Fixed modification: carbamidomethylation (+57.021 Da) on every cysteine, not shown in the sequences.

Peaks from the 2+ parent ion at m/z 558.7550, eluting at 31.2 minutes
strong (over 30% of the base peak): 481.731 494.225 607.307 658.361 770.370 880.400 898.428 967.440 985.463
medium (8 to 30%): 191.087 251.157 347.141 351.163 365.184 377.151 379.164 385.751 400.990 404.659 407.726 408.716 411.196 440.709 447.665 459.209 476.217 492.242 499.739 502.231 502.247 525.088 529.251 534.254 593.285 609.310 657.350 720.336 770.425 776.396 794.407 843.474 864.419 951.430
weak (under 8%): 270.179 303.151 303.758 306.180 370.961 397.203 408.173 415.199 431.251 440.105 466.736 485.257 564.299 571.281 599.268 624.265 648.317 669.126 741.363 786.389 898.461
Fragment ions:
m/z 365.184: y3
m/z 494.225: y4
m/z 607.307: y5
m/z 770.370: y6
m/z 898.428: y7
m/z 985.463: y8
m/z 476.217: y4-H2O
m/z 440.709: y7-H2O^2
m/z 967.440: y8-H2O
m/z 492.242: internal-SQYL
m/z 534.254: internal-QYLE
Match: MSQYLESMK
How sure: firm
Alternative assignments: none in contention
PTMs: none
Chemical formula: C47H77N11O16S2
Error: -3.3 ppm
Organism: Bos taurus
Precursor neutral mass: 1115.495 Da

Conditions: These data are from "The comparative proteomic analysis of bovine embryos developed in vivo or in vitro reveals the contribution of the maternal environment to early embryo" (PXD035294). The sample was sourced from Bos taurus. Conditions of this sample: material: pool of 4 embryos; time: 8-12 cell stage. Proteolytic enzyme: trypsin. Mass spectrometer: timsTOF.